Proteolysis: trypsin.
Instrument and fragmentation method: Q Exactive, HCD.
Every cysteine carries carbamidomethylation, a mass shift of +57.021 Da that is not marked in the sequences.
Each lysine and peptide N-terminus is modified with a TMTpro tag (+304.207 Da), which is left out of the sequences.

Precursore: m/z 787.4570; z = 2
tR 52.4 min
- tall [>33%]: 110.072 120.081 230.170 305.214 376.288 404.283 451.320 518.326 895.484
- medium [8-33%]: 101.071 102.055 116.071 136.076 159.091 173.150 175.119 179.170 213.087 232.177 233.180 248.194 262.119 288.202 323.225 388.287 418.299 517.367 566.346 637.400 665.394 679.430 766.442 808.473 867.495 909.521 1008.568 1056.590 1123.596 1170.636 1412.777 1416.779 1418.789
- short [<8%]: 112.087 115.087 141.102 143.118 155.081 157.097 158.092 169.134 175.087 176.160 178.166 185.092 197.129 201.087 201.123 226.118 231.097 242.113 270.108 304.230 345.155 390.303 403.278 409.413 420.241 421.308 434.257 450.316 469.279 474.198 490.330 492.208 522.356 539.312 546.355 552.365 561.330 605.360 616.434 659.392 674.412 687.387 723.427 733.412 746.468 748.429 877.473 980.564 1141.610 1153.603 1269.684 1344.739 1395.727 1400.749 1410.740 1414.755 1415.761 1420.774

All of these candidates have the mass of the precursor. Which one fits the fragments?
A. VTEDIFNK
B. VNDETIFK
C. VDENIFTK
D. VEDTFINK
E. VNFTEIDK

E
How many b and y ions match? 4 for A, 6 for B, 5 for C, 4 for D and 14 for E.

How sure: near certain
Identified fragments: {"imm. E": 102.06, "imm. F": 120.08, "internal TE-H2O": 213.09, "internal TE": 231.10, "internal NF": 262.12, "cleaved tag": 305.21, "a1": 376.29, "b1": 404.28, "y1": 451.32, "a2": 490.33, "internal NFTE": 492.21, "b2": 518.33, "y2": 566.35, "a3": 637.40, "b3": 665.39, "y3": 679.43, "b4-H2O": 748.43, "b4": 766.44, "y4": 808.47, "a5": 867.50, "b5-H2O": 877.47, "b5": 895.48, "y5": 909.52, "b6": 1008.57, "y6": 1056.59, "b7": 1123.60, "y7-NH3": 1153.60, "y7": 1170.64}